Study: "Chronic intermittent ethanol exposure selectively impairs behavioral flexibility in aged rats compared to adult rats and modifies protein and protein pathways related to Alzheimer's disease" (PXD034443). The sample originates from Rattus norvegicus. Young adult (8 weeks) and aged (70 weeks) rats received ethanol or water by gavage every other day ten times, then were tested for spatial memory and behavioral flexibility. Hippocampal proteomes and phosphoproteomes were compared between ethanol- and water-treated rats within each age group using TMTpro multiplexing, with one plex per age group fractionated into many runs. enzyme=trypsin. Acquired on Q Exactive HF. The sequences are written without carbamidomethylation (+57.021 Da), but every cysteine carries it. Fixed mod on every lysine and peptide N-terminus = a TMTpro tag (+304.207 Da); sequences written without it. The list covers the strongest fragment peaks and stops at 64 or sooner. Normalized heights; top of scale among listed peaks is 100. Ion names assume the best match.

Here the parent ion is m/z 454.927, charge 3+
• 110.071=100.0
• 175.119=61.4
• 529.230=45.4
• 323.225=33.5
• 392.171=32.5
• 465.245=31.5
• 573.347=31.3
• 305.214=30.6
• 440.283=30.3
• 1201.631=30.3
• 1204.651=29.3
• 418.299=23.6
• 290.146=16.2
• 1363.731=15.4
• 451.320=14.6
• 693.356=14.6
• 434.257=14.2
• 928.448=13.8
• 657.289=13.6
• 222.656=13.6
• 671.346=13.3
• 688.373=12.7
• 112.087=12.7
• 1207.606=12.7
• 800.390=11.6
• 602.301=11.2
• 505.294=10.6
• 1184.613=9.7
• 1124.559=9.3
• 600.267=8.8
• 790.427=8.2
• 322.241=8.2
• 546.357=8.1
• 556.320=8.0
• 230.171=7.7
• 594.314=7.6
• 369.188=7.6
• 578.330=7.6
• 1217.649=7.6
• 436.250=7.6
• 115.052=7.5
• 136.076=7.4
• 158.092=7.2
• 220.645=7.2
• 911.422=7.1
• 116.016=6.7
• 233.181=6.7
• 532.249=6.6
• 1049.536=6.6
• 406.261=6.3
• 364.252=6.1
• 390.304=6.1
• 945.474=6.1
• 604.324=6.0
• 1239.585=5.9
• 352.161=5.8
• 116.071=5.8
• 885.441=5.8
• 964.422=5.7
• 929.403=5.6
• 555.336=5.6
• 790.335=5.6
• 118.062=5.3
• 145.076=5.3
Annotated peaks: y1 175.119, y3^2 222.656, y4 573.347, y5 688.373, y7 945.474, b1 418.299, b2 546.357, b4 790.427, y1-NH3 158.092, y4-H2O 555.336, y4-NH3 556.320, y5-NH3 671.346, y6-NH3 800.390, y7-NH3 928.448, a1 390.304, immonium R-NH3 112.087, cleaved tag 305.214
Rank 1: LQEDEIRR (high, 99%)
Formula: C51[13C]7H100N16[15N]2O19; Calculated monoisotopic mass: 1361.7588 Da; Share of listed intensity explained: 29%; Bonds covered: 6 of 7; Protein match: UBX domain-containing protein 1 (Ubxn1, Q499N6); Location: 138-145; Organism: Rattus norvegicus